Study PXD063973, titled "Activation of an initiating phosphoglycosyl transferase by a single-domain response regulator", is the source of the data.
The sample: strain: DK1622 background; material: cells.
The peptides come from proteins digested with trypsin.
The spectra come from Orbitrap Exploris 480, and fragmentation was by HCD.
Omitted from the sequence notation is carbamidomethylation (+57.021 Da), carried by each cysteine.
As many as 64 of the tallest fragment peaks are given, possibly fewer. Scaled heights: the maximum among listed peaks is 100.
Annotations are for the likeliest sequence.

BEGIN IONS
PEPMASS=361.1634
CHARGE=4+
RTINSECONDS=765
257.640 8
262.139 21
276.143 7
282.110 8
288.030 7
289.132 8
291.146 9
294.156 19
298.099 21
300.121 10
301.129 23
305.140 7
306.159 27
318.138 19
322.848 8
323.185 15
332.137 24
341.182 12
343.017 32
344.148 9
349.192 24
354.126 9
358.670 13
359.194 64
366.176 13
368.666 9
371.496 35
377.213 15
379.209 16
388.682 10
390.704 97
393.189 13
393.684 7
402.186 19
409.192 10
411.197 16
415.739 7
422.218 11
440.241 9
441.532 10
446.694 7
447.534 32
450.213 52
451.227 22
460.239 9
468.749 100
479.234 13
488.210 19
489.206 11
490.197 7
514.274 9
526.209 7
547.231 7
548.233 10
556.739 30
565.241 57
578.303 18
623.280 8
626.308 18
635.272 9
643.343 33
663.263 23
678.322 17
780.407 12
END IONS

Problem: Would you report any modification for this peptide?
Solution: Nope.

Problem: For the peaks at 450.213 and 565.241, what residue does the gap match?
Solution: gap=115.028; residue=aspartate (D); residue mass=115.027

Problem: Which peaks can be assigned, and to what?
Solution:
* 289.132 = y2-NH3+
* 306.159 = y2+
* 366.176 = internal-DLH
* 371.496 = y9+++
* 393.189 = y3+
* 409.192 = y10+++
* 447.534 = y11+++
* 450.213 = y4+
* 488.210 = y8++
* 526.209 = internal-DLHC
* 547.231 = y5-H2O+
* 556.739 = y9++
* 565.241 = y5+
* 678.322 = y6+

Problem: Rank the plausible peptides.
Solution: TDLHCHLDGSMR
Estimated confidence: confident, 99%

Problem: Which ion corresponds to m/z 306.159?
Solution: m/z 306.159 is assigned as y2+, that is, the last 2 residues (MR), charge 1+.

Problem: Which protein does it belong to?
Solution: adenosine deaminase (add, Q1DC52), residues 12 to 23.